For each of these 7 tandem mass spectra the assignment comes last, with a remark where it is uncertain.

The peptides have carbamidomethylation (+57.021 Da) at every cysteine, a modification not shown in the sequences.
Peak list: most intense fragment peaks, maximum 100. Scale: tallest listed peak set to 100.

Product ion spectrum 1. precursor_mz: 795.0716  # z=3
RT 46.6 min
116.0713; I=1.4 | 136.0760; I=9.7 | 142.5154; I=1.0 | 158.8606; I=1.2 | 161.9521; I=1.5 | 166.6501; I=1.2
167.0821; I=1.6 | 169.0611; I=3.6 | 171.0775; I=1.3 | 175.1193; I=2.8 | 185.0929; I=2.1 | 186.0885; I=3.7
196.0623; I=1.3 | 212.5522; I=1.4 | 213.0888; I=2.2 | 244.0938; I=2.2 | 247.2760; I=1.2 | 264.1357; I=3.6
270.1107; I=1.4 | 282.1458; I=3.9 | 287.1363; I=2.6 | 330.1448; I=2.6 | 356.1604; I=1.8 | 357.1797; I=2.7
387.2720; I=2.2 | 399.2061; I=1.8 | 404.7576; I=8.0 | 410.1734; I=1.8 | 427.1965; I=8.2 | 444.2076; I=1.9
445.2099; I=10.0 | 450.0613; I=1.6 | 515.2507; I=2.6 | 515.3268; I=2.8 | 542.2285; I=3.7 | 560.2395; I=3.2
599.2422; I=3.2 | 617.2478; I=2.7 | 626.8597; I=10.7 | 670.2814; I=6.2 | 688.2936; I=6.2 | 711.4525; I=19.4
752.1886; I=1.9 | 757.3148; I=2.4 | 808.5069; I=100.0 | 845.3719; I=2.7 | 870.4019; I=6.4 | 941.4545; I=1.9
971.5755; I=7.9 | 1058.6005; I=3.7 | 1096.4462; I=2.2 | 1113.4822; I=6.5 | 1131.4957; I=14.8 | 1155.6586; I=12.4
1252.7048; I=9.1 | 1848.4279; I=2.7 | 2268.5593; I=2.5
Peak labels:
175.1193	y1
387.2720	y3
515.3268	y4
711.4525	y6
808.5069	y7
404.7576	y7++
971.5755	y8
1058.6005	y9
1155.6586	y10
1252.7048	y11
626.8597	y11++
186.0885	b2
287.1363	b3
445.2099	b5
617.2478	b7
688.2936	b8
1131.4957	b12
169.0611	b2-NH3
270.1107	b3-NH3
356.1604	b4-H2O
427.1965	b5-H2O
599.2422	b7-H2O
670.2814	b8-H2O
757.3148	b9-H2O
870.4019	b10-H2O
1113.4822	b12-H2O
167.0821	int. PS-H2O
185.0929	int. PS
213.0888	int. DP
244.0938	int. QD
264.1357	int. PPS-H2O
282.1458	int. PPS
357.1797	int. LQD
444.2076	int. SLQD
136.0760	immonium Y
Putative peptide: GQTSAGDASLQDPPSYPPVQVIR
P(correct): 99%

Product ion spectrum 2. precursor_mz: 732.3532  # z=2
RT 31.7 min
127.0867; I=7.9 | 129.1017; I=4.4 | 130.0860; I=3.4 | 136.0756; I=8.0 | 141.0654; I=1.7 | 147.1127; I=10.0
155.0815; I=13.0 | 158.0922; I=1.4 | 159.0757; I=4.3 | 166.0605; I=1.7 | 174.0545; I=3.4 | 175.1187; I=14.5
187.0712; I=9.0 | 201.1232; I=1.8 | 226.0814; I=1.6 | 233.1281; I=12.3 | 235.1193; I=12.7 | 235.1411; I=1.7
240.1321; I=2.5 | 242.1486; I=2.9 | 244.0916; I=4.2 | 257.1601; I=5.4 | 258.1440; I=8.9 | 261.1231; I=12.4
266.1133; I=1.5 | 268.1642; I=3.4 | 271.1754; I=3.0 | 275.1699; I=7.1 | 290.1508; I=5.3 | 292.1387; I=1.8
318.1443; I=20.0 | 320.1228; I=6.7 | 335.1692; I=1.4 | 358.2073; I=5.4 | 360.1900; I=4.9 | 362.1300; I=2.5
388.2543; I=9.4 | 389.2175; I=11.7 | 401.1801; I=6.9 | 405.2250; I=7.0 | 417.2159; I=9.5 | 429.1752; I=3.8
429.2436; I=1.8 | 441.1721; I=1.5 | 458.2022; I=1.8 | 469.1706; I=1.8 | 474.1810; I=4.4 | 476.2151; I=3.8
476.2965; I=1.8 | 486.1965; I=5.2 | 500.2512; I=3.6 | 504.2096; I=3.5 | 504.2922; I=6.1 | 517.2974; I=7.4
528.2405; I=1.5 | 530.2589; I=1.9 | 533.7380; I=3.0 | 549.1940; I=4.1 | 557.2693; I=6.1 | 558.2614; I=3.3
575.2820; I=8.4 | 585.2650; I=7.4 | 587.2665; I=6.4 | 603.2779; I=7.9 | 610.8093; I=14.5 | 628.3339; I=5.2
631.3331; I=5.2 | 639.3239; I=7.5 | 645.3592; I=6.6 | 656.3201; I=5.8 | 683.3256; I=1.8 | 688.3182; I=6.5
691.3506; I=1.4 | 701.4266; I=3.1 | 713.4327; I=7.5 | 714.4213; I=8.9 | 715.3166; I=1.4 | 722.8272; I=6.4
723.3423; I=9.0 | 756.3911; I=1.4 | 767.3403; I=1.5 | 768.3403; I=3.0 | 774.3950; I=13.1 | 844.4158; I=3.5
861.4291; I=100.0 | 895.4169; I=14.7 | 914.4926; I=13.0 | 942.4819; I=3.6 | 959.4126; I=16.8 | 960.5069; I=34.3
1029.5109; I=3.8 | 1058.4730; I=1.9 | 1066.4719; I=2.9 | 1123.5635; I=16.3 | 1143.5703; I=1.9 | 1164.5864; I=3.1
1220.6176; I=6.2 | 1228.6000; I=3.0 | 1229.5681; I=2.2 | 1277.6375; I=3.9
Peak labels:
147.1127	y1
275.1699	y2
388.2543	y3
517.2974	y4
645.3592	y5
774.3950	y6
861.4291	y7
960.5069	y8
1123.5635	y9
1220.6176	y10
610.8093	y10++
1277.6375	y11
639.3239	y11++
187.0712	b2
244.0916	b3
504.2096	b5
603.2779	b6
129.1017	y1-H2O
130.0860	y1-NH3
257.1601	y2-H2O
258.1440	y2-NH3
628.3339	y5-NH3
756.3911	y6-H2O
844.4158	y7-NH3
942.4819	y8-H2O
226.0814	b3-H2O
486.1965	b5-H2O
585.2650	b6-H2O
159.0757	a2
476.2151	a5
575.2820	a6
723.3423	prec-H2O++
127.0867	int. GP-CO
155.0815	int. GP
233.1281	int. PY-CO
242.1486	int. LQ
261.1231	int. PY
318.1443	int. GPY
360.1900	int. PYV
417.2159	int. GPYV
474.1810	int. SEQE
136.0756	immonium Y
Putative peptide: GEGPYVSEQELQK
P(correct): 99%

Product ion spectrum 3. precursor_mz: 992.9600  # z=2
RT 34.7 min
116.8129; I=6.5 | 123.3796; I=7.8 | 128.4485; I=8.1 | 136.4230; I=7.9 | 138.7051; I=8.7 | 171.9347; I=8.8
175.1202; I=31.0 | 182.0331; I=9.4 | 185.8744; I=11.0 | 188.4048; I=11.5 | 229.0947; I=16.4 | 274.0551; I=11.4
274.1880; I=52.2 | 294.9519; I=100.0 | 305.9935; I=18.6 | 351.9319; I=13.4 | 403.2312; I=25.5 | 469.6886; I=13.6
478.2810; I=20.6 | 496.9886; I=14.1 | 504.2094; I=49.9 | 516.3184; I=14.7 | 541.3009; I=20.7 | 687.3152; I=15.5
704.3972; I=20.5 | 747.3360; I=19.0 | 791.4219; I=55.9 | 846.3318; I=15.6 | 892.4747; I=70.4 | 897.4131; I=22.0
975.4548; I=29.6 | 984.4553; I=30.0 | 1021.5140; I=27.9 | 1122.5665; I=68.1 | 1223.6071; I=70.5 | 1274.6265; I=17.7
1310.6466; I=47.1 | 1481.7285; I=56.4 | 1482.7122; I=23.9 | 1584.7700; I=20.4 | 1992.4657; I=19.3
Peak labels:
175.1202	y1
274.1880	y2
403.2312	y3
516.3184	y4
704.3972	y6
791.4219	y7
892.4747	y8
1021.5140	y9
1122.5665	y10
1223.6071	y11
1310.6466	y12
1481.7285	y14
504.2094	b5
897.4131	y17-NH3++
846.3318	b9-NH3
984.4553	prec-NH3++
229.0947	int. NN
Putative peptide: SSNNTGNSTTETSSTLEVR
P(correct): 99%

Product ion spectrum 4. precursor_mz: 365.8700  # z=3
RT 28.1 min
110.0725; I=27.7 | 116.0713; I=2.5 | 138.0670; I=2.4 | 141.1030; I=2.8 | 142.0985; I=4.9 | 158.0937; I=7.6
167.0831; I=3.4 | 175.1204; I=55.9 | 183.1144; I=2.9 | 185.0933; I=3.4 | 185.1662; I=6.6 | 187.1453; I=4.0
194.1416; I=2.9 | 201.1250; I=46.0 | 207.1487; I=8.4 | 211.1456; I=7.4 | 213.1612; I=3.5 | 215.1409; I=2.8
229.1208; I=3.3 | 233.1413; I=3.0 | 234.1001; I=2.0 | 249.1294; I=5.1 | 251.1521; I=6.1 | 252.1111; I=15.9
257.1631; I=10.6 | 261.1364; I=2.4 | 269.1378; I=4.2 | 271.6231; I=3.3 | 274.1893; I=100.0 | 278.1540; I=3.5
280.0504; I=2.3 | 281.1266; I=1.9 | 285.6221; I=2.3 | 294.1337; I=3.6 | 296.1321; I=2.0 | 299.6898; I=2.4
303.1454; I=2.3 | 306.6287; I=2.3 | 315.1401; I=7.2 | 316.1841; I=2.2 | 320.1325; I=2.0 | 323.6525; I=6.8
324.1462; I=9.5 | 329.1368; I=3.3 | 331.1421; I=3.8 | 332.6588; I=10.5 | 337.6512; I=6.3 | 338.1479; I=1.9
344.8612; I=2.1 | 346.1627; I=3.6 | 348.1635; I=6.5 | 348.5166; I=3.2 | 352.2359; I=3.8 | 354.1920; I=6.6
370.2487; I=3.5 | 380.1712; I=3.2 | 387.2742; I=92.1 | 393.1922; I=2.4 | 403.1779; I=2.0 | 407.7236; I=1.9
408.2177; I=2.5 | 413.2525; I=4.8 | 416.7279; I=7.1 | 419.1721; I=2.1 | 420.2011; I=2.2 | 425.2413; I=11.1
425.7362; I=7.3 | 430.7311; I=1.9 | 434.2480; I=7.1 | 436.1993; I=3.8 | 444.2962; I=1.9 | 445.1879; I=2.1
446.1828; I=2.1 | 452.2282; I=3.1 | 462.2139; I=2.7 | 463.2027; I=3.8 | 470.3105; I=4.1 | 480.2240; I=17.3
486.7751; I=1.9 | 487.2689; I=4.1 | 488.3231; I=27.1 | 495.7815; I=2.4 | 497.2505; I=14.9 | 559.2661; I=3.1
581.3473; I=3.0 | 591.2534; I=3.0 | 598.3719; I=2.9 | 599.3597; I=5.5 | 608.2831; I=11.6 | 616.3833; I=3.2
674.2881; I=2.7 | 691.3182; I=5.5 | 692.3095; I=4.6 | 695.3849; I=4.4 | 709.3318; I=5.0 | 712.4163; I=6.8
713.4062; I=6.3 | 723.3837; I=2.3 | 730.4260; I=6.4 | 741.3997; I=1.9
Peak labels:
175.1204	y1
274.1893	y2
387.2742	y3
194.1416	y3++
488.3231	y4
616.3833	y5
730.4260	y6
434.2480	y7++
229.1208	b2
480.2240	b4
608.2831	b5
709.3318	b6
158.0937	y1-NH3
257.1631	y2-NH3
370.2487	y3-NH3
470.3105	y4-H2O
598.3719	y5-H2O
599.3597	y5-NH3
299.6898	y5-H2O++
712.4163	y6-H2O
713.4062	y6-NH3
425.2413	y7-H2O++
425.7362	y7-NH3++
462.2139	b4-H2O
591.2534	b5-NH3
296.1321	b5-NH3++
691.3182	b6-H2O
692.3095	b6-NH3
346.1627	b6-H2O++
201.1250	a2
452.2282	a4
185.1662	int. LV-CO
187.1453	int. TL-CO
213.1612	int. LV
215.1409	int. TL
251.1521	int. LH
252.1111	int. HN
380.1712	int. HNQ
110.0725	immonium H
Putative peptide: DLHNQTLVR
P(correct): 99%

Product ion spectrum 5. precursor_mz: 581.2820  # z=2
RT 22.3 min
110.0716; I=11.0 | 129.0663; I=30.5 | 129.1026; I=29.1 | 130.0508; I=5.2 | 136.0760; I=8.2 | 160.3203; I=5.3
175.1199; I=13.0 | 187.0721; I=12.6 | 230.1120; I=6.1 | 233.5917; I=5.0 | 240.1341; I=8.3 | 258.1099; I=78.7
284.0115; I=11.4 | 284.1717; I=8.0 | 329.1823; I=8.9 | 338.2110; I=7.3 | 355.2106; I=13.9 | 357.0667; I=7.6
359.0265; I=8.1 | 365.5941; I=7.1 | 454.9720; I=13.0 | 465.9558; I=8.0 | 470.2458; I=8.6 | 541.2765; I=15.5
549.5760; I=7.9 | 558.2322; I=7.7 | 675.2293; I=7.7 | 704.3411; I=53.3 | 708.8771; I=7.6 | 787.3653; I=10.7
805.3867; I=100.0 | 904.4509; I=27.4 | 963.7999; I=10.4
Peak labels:
284.1717	y2
355.2106	y3
541.2765	y5
704.3411	y6
805.3867	y7
904.4509	y8
129.0663	b2
258.1099	b3
129.1026	y1-H2O
230.1120	a3
187.0721	int. GE
110.0716	immonium H
136.0760	immonium Y
Putative peptide: AGEVTYADAHK
P(correct): 99%

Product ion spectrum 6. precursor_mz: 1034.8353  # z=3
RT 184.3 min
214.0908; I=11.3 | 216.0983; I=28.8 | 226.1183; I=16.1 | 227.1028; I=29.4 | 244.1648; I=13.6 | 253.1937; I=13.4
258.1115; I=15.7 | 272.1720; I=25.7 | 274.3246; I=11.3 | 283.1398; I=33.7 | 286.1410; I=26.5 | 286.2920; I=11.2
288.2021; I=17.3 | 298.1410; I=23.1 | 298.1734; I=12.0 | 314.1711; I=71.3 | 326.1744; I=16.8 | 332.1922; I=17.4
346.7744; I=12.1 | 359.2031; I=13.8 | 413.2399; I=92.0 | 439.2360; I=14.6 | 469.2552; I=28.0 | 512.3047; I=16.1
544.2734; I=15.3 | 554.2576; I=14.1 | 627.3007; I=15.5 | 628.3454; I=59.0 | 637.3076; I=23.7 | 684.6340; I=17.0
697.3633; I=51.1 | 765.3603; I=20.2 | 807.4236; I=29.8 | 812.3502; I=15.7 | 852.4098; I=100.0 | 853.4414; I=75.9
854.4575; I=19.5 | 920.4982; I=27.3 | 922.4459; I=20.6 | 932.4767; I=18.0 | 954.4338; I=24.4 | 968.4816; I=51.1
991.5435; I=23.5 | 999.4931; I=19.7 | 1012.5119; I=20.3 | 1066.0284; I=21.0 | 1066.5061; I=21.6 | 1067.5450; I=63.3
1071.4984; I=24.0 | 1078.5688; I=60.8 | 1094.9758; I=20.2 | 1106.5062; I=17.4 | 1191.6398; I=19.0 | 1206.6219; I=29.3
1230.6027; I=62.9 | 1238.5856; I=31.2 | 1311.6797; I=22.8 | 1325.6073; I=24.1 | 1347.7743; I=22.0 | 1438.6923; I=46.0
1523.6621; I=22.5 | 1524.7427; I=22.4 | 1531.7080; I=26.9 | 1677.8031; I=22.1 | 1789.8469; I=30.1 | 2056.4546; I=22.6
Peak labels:
332.1922	y3
469.2552	y4
697.3633	y6
853.4414	y8
968.4816	y9
1067.5450	y10
1230.6027	y11
1677.8031	y14
1066.0284	y18++
413.2399	b4
512.3047	b5
954.4338	b9-NH3
286.1410	int. GVE
314.1711	int. VVD
Putative peptide: VVVDVSQEDPEVQFNWYVDGVEVHNAK at M+1
P(correct): 80%

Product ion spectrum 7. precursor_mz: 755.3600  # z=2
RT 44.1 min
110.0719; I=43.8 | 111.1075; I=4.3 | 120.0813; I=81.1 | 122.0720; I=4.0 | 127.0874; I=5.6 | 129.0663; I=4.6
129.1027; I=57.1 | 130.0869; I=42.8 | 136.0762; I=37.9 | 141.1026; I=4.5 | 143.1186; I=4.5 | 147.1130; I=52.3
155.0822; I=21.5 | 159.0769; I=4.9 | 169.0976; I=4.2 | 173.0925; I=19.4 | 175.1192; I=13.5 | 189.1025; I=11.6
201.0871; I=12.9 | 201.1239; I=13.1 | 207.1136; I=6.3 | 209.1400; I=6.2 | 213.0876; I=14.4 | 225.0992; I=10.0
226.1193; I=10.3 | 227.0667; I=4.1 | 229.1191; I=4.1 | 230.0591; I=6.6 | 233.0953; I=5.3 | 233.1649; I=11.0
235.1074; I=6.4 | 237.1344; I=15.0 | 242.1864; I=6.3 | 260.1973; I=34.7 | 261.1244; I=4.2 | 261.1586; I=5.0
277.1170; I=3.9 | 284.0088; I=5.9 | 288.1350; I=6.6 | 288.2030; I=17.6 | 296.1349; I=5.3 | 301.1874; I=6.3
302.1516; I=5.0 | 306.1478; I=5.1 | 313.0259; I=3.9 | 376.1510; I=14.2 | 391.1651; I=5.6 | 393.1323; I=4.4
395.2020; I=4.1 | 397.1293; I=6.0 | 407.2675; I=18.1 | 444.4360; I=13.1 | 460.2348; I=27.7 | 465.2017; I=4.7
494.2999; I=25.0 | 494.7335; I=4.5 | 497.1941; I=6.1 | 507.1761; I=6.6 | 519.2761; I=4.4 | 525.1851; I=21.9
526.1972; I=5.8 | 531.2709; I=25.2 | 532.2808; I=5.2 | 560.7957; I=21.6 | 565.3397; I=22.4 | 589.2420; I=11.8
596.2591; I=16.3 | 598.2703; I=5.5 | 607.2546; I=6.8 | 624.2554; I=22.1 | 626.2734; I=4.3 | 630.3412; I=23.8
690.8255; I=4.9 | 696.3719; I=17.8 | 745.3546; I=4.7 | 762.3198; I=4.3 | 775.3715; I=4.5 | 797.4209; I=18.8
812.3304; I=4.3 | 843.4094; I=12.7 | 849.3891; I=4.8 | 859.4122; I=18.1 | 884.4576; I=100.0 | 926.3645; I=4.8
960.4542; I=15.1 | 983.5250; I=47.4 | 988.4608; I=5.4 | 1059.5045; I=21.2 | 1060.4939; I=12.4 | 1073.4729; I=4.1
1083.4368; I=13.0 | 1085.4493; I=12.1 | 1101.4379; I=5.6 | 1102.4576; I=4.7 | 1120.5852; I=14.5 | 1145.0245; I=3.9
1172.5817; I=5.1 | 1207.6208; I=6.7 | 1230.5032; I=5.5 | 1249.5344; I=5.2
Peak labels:
147.1130	y1
260.1973	y2
407.2675	y3
494.2999	y4
565.3397	y5
696.3719	y6
797.4209	y7
884.4576	y8
983.5250	y9
1120.5852	y10
560.7957	y10++
1207.6208	y11
626.2734	b6
129.1027	y1-H2O
130.0869	y1-NH3
242.1864	y2-H2O
1085.4493	b11-H2O
159.0769	int. AS
207.1136	int. SF-CO
209.1400	int. HV-CO
225.0992	int. SH
233.0953	int. TM
233.1649	int. FL-CO
235.1074	int. SF
237.1344	int. HV
261.1586	int. FL
288.1350	int. ASF-H2O
296.1349	int. ASH
306.1478	int. ASF
391.1651	int. STMA
395.2020	int. ASHV
110.0719	immonium H
120.0813	immonium F
Putative peptide: ACASHVSTMASFLK
P(correct): 90%

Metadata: The sample was sourced from Homo sapiens. The technique used to fragment the peptides was HCD.